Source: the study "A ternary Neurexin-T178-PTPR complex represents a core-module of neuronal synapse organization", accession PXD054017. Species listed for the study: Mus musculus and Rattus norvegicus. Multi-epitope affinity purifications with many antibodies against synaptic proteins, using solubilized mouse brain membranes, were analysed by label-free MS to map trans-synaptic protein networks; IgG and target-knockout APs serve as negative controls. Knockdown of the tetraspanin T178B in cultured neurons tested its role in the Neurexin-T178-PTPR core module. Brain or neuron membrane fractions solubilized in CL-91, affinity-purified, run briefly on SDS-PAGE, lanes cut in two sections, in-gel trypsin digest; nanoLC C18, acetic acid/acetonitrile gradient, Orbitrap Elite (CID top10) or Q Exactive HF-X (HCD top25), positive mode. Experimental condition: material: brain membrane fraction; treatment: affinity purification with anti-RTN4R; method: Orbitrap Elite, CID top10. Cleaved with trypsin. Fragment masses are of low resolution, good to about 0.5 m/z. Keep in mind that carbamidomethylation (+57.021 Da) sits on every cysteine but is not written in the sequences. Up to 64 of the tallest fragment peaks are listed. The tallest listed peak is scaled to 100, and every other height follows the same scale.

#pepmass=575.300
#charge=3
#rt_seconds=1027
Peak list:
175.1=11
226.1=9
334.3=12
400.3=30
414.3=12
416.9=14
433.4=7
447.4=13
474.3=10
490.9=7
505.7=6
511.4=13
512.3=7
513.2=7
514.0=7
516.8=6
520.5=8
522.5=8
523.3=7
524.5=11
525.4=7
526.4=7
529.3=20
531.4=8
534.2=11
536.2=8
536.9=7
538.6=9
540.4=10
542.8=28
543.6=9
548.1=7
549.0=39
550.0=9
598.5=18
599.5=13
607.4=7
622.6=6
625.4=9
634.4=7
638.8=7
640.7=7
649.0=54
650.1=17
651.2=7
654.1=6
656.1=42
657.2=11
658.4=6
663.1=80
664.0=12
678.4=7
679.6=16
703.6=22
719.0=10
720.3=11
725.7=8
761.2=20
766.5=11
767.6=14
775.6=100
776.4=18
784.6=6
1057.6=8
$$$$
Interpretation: (fo)-ASARPRPESSQEPKR (moderate); alternatively AS(fo)ARPRPESSQEPKR (very low)
Protein's organism: Mus musculus
Assignments, assuming the first: y1 (175.1), b6++ (334.3), y3 (400.3), b4 (414.3), b8++ (447.4), b9++ (490.9), y9-H2O++ (520.5), y4 (529.3), b10++ (534.2), b11++ or y10-H2O++ (598.5), y10++ (607.4), y11++ (656.1), b12++ (663.1), b14-H2O++ (766.5), b14++ (775.6), y9 (1057.6)